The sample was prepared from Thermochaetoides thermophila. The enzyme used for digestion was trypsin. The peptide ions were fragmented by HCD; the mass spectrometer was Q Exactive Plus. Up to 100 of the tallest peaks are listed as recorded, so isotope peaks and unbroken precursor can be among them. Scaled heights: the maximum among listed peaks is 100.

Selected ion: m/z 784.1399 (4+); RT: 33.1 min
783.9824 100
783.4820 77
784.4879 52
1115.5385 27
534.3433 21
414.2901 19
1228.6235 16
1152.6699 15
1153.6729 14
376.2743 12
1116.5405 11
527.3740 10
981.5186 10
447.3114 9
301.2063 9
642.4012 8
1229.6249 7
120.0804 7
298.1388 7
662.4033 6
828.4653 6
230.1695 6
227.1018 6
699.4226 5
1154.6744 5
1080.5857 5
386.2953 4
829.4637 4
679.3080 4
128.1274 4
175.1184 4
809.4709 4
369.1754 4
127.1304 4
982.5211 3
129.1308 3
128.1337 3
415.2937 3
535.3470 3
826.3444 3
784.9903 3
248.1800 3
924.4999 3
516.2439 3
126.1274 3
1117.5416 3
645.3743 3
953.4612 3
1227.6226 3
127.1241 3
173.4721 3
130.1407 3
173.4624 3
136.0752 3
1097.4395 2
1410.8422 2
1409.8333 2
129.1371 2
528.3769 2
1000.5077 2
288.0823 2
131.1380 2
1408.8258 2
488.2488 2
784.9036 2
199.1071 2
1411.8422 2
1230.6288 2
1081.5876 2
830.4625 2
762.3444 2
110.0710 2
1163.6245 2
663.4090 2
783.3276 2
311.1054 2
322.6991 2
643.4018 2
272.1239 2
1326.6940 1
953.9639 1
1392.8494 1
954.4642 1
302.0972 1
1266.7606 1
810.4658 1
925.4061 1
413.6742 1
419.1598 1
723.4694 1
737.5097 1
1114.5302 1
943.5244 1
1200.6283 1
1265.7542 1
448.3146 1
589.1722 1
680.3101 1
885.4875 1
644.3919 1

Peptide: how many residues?
The peptide is 25 residues long.

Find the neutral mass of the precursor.
3132.530 Da, obtained as 4 × (m/z − 1.00728).

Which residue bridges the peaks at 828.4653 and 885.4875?
Observed difference: 57.0222. Matching residue: glycine (G). Residue mass: 57.0215.

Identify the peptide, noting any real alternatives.
[TMT6plex]-AILN[Deamidated]GEGDDLPEAAFYM[Oxidation]VGDFQSAK[TMT6plex], probability 0.99

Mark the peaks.
Imm-F 120.0804; reporter ion 126.1274; reporter ion 127.1241; reporter ion 127.1304; reporter ion 128.1274; reporter ion 128.1337; reporter ion 129.1308; reporter ion 129.1371; reporter ion 130.1407; reporter ion 131.1380; Imm-Y 136.0752; internal PE-CO 199.1071; internal PE 227.1018; tag ion 230.1695; internal EAA 272.1239; internal GDD 288.0823; internal PEA 298.1388; b1 301.2063; internal N[Deamidated]GE 302.0972; internal YM[Oxidation] 311.1054; y4-H2O(2+) 322.6991; internal PEAA 369.1754; y1 376.2743; a2 386.2953; b2 414.2901; b2 13C 415.2937; internal M[Oxidation]VGD 419.1598; y2 447.3114; y2 13C 448.3146; internal PEAAF 516.2439; b3 527.3740; b3 13C 528.3769; y3 534.3433; y3 13C 535.3470; b4 642.4012; b4 13C 643.4018; y4-H2O 644.3919; y4-NH3 645.3743; y4 662.4033; y4 13C 663.4090; internal PEAAFY 679.3080; internal PEAAFY 13C 680.3101; b5 699.4226; y5 809.4709; b6 828.4653; b6 13C 829.4637; b6 13C2 830.4625; b7 885.4875; y6 924.4999; y15(2+) 953.4612; y15(2+) 13C 953.9639; y15(2+) 13C2 954.4642; y7 981.5186; y7 13C 982.5211; b8 1000.5077; y8 1080.5857; y8 13C 1081.5876; b9 1115.5385; b9 13C 1116.5405; b9 13C2 1117.5416; y9-CH4SO 1163.6245; a10 1200.6283; y9 1227.6226; b10 1228.6235; b10 13C 1229.6249; b10 13C2 1230.6288; y10-CH4SO 1326.6940